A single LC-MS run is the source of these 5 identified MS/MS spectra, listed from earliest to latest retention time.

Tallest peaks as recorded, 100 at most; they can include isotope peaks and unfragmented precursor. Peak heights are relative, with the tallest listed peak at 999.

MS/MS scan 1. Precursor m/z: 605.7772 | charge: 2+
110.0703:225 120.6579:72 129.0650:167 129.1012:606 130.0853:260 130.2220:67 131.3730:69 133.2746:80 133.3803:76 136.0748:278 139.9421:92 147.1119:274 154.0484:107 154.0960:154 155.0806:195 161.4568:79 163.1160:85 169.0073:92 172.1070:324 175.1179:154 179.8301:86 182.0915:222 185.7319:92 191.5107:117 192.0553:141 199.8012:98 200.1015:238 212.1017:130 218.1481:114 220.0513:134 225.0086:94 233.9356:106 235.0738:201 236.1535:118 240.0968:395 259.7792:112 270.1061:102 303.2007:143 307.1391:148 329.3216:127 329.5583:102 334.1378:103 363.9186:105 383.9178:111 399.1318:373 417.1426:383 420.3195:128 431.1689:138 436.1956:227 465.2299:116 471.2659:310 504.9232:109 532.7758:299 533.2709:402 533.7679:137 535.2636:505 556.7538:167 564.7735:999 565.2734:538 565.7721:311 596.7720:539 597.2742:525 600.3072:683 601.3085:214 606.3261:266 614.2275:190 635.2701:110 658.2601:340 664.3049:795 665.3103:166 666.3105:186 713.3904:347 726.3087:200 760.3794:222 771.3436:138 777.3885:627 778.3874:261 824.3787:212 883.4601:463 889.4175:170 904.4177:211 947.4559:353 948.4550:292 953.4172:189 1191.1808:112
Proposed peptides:
1. QASM[+15.9949]IEVM[+15.9949]NR (confidence 99%)
Modified residues: oxidation on M4 and oxidation on M8; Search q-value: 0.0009; Taxon: Flavobacterium johnsoniae; Order taken from the database: Q1-A2, S3-M4, M8-N9
Assigned peaks: 172.1070: a2; 175.1179: y1; 182.0915: b2-H2O; 200.1015: b2; 270.1061: b3-NH3; 417.1426: b4-NH3; 436.1956: y3; 471.2659: y4-CH4SO; 535.2636: y4; 596.7720: precursor-H2O 2+; 597.2742: precursor-H2O 2+ iso1; 600.3072: y5-CH4SO; 601.3085: y5-CH4SO iso1; 664.3049: y5; 665.3103: y5 iso1; 713.3904: y6-CH4SO; 777.3885: y6; 778.3874: y6 iso1; 947.4559: y8-CH4SO; 948.4550: y8-CH4SO iso1

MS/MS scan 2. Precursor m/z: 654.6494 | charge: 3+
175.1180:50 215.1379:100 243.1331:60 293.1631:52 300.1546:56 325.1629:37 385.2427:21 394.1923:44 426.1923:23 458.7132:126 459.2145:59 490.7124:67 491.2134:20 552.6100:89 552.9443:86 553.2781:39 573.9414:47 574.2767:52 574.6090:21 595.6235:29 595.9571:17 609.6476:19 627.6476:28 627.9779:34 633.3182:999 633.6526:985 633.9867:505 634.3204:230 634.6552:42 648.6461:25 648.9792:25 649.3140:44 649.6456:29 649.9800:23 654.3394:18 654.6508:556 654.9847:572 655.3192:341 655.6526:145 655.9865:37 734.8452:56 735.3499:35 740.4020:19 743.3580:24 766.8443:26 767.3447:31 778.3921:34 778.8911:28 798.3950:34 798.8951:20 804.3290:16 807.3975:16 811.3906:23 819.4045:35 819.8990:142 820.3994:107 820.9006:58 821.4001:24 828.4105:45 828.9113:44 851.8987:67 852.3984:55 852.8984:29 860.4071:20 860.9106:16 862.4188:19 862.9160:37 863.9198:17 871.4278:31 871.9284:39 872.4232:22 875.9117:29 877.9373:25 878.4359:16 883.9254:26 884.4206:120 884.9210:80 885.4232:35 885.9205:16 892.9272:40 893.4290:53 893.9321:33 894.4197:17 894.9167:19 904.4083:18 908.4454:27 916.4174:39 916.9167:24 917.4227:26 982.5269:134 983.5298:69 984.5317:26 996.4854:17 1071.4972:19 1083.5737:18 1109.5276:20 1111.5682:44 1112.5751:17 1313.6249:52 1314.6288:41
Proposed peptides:
1. IEGIANIRDESDRNGM[+15.9949]R (confidence 90%)
Modified residues: oxidation on M16; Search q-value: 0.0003; Taxon: Flavobacterium johnsoniae; Order taken from the database: I1-E2, I4-D9, S11-D12, R13-M16
Assigned peaks: 175.1180: y1; 215.1379: a2; 243.1331: b2; 293.1631: y5-CH4SO 2+; 300.1546: b3; 325.1629: y5 2+; 394.1923: y7-CH4SO 2+; 426.1923: y7 2+; 458.7132: y8-CH4SO 2+; 459.2145: y8-CH4SO 2+ iso1; 490.7124: y8 2+; 491.2134: y8 2+ iso1; 573.9414: y15 3+; 574.2767: y15 3+ iso1; 574.6090: y15 3+ iso2; 633.3182: precursor-CH4SO 3+; 633.6526: precursor-CH4SO 3+ iso1; 633.9867: precursor-CH4SO 3+ iso2; 634.3204: precursor-CH4SO 3+ iso3; 648.6461: precursor-H2O 3+; 648.9792: precursor-H2O 3+ iso1; 649.3140: y5; 654.6508: precursor 3+; 654.9847: precursor 3+ iso1; 655.3192: precursor 3+ iso2; 655.6526: precursor 3+ iso3; 766.8443: y13-NH3 2+; 767.3447: y13-NH3 2+ iso1; 828.4105: y15-CH4SO 2+; 828.9113: y15-CH4SO 2+ iso1; 851.8987: y15-NH3 2+; 852.3984: y15-NH3 2+ iso1; 852.8984: y15-NH3 2+ iso2; 860.4071: y15 2+; 860.9106: y15 2+ iso1; 894.4197: b16 2+; 894.9167: b16 2+ iso1; 916.4174: y16-NH3 2+; 916.9167: y16-NH3 2+ iso1; 917.4227: y16-NH3 2+ iso2; 982.5269: b9; 983.5298: b9 iso1; 984.5317: b9 iso2; 1083.5737: a10; 1111.5682: b10; 1112.5751: b10 iso1; 1313.6249: b12; 1314.6288: b12 iso1

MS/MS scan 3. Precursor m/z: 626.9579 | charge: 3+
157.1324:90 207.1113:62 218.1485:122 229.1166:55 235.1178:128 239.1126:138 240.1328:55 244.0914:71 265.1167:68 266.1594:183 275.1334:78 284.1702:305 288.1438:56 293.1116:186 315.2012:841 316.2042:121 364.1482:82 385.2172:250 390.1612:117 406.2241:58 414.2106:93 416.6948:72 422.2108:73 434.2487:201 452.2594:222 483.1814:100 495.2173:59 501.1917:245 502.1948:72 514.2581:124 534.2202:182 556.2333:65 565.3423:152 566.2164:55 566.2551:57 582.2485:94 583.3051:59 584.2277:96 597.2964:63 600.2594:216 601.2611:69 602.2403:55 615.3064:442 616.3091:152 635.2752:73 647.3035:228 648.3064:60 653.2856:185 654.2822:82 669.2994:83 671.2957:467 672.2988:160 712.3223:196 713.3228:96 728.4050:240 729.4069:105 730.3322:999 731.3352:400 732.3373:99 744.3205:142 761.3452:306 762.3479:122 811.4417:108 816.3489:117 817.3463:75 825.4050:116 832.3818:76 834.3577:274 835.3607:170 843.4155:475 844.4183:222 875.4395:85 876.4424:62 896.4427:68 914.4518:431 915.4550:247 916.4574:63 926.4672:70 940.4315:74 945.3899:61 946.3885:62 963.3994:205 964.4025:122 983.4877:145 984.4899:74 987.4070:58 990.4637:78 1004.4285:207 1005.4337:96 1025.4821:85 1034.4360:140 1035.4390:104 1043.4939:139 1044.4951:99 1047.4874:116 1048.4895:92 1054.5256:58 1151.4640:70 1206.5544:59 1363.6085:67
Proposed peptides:
1. KEM[+15.9949]ELNAGDM[+15.9949]YLHPAK (confidence 99%)
Modified residues: oxidation on M3 and oxidation on M10; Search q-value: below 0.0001; Taxon: Flavobacterium johnsoniae; Order taken from the database: K1-E4, A15-K16
Assigned peaks: 218.1485: y2; 240.1328: b2-H2O; 244.0914: internal AGD; 315.2012: y3; 316.2042: y3 iso1; 414.2106: internal YLH; 416.6948: b7 2+; 434.2487: y4-H2O; 452.2594: y4; 534.2202: b4; 565.3423: y5; 583.3051: b5-CH4SO; 647.3035: b5; 648.3064: b5 iso1; 728.4050: y6; 729.4069: y6 iso1; 744.3205: b6-NH3; 761.3452: b6; 762.3479: b6 iso1; 811.4417: y7-CH4SO; 825.4050: b8-CH4SO; 832.3818: b7; 875.4395: y7; 876.4424: y7 iso1; 926.4672: y8-CH4SO; 940.4315: b9-CH4SO; 983.4877: y9-CH4SO; 984.4899: y9-CH4SO iso1; 987.4070: b9-NH3; 990.4637: y8; 1004.4285: b9; 1005.4337: b9 iso1; 1047.4874: y9; 1048.4895: y9 iso1; 1054.5256: y10-CH4SO; 1151.4640: b10; 1363.6085: b12-CH4SO

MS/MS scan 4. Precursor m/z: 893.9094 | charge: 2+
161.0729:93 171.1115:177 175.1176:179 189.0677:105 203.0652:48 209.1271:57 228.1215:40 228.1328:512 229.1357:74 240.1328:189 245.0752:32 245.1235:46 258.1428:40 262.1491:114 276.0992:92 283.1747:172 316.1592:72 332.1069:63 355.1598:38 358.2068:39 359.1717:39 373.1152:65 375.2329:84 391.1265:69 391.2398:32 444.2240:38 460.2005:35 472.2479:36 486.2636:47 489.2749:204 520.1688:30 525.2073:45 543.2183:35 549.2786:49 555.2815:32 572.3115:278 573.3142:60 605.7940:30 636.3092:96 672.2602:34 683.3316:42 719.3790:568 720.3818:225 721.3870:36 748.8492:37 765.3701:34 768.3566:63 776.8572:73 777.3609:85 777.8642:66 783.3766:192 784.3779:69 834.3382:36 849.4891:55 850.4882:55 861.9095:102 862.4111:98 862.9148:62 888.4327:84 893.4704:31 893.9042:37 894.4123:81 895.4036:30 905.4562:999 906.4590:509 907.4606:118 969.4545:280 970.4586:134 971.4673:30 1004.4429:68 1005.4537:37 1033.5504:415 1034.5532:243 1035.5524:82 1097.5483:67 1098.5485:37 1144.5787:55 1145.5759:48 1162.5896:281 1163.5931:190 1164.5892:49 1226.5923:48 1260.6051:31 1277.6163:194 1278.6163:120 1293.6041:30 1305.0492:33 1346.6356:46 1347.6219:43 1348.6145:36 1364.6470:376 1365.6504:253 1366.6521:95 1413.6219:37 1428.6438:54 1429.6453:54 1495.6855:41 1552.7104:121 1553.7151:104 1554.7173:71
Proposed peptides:
1. GIGMSDEKWFM[+15.9949]NLSR (confidence 99%)
Modified residues: oxidation on M11; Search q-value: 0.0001; Taxon: Flavobacterium johnsoniae; Order taken from the database: G1-I2, S5-D6
Assigned peaks: 171.1115: b2; 175.1176: y1; 228.1328: b3; 229.1357: b3 iso1; 245.1235: y2-NH3; 262.1491: y2; 276.0992: internal GMS; 332.1069: internal SDE; 358.2068: y3-NH3; 359.1717: b4; 375.2329: y3; 391.1265: internal GMSD; 444.2240: internal EKW; 460.2005: internal SDEK; 472.2479: y4-NH3; 489.2749: y4; 543.2183: b6-H2O; 549.2786: y8 2+; 572.3115: y5-CH4SO; 573.3142: y5-CH4SO iso1; 636.3092: y5; 672.2602: b7-H2O; 719.3790: y6-CH4SO; 720.3818: y6-CH4SO iso1; 721.3870: y6-CH4SO iso2; 765.3701: y6-H2O; 783.3766: y6; 784.3779: y6 iso1; 861.9095: precursor-CH4SO 2+; 862.4111: precursor-CH4SO 2+ iso1; 862.9148: precursor-CH4SO 2+ iso2; 893.9042: precursor 2+; 905.4562: y7-CH4SO; 906.4590: y7-CH4SO iso1; 907.4606: y7-CH4SO iso2; 969.4545: y7; 970.4586: y7 iso1; 971.4673: y7 iso2; 1004.4429: b9; 1005.4537: b9 iso1; 1033.5504: y8-CH4SO; 1034.5532: y8-CH4SO iso1; 1035.5524: y8-CH4SO iso2; 1097.5483: y8; 1098.5485: y8 iso1; 1162.5896: y9-CH4SO; 1163.5931: y9-CH4SO iso1; 1164.5892: y9-CH4SO iso2; 1226.5923: y9; 1277.6163: y10-CH4SO; 1278.6163: y10-CH4SO iso1; 1364.6470: y11-CH4SO; 1365.6504: y11-CH4SO iso1; 1366.6521: y11-CH4SO iso2; 1428.6438: y11; 1429.6453: y11 iso1; 1495.6855: y12-CH4SO; 1552.7104: y13-CH4SO; 1553.7151: y13-CH4SO iso1; 1554.7173: y13-CH4SO iso2

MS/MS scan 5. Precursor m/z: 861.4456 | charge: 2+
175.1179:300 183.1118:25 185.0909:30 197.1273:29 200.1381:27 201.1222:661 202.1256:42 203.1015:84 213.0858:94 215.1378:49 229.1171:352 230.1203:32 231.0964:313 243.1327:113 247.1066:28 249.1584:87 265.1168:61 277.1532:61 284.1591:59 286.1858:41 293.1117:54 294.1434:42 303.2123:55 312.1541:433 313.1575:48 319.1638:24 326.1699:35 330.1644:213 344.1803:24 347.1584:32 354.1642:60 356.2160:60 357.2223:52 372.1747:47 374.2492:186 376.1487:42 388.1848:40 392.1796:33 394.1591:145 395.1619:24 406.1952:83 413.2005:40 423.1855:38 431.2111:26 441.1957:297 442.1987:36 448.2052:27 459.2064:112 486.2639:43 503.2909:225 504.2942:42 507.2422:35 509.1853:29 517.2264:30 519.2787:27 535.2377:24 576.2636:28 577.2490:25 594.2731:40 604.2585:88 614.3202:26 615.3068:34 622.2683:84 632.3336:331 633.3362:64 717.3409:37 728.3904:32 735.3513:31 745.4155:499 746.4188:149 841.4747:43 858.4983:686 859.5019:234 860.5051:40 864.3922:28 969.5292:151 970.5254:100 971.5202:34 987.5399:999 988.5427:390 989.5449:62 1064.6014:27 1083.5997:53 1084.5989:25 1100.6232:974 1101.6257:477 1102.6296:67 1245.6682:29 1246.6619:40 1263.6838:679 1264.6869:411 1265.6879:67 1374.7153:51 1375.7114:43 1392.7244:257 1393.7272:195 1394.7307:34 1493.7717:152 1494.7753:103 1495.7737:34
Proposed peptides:
1. DLTEYLELLEEAKR (confidence 99%)
Modified residues: none; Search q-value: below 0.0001; Taxon: Flavobacterium johnsoniae; Order taken from the database: D1-L2
Assigned peaks: 175.1179: y1; 197.1273: internal LT-H2O; 200.1381: internal AK; 201.1222: a2; 202.1256: a2 iso1; 203.1015: internal TE-CO; 213.0858: internal TE-H2O; 215.1378: internal LT; 229.1171: b2; 230.1203: b2 iso1; 231.0964: internal TE; 243.1327: internal LE; 249.1584: internal YL-CO; 265.1168: internal EY-CO; 277.1532: internal YL; 286.1858: y2-NH3; 293.1117: internal EY; 303.2123: y2; 312.1541: b3-H2O; 313.1575: b3-H2O iso1; 326.1699: internal LTE-H2O; 330.1644: b3; 344.1803: internal LTE; 354.1642: internal LEE-H2O; 356.2160: internal LEL; 372.1747: internal LEE; 374.2492: y3; 376.1487: internal TEY-H2O; 388.1848: internal EYL-H2O; 394.1591: internal TEY; 395.1619: internal TEY iso1; 406.1952: internal EYL; 431.2111: a4; 441.1957: b4-H2O; 442.1987: b4-H2O iso1; 459.2064: b4; 486.2639: y4-NH3; 503.2909: y4; 504.2942: y4 iso1; 507.2422: internal LTEY; 519.2787: internal YLEL; 535.2377: internal EYLE; 594.2731: a5; 604.2585: b5-H2O; 614.3202: y5-H2O; 615.3068: y5-NH3; 622.2683: b5; 632.3336: y5; 633.3362: y5 iso1; 717.3409: b6-H2O; 728.3904: y6-NH3; 735.3513: b6; 745.4155: y6; 746.4188: y6 iso1; 841.4747: y7-NH3; 858.4983: y7; 859.5019: y7 iso1; 860.5051: y7 iso2; 864.3922: b7; 969.5292: y8-H2O; 970.5254: y8-H2O iso1; 971.5202: y8-H2O iso2; 987.5399: y8; 988.5427: y8 iso1; 989.5449: y8 iso2; 1083.5997: y9-NH3; 1084.5989: y9-NH3 iso1; 1100.6232: y9; 1101.6257: y9 iso1; 1102.6296: y9 iso2; 1245.6682: y10-H2O; 1246.6619: y10-NH3; 1263.6838: y10; 1264.6869: y10 iso1; 1265.6879: y10 iso2; 1374.7153: y11-H2O; 1375.7114: y11-H2O iso1; 1392.7244: y11; 1393.7272: y11 iso1; 1394.7307: y11 iso2; 1493.7717: y12; 1494.7753: y12 iso1; 1495.7737: y12 iso2

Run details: The specimen is from Flavobacterium johnsoniae UW101. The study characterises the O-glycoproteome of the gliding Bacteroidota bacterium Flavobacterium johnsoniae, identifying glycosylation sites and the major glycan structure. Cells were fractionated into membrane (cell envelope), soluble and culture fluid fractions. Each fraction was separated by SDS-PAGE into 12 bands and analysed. Sample conditions: strain: UW101; material: soluble fraction; extract: SDS-PAGE gel bands, trypsin digest. Protein digestion was performed with trypsin. What were the spectra measured on? Orbitrap Fusion Lumos.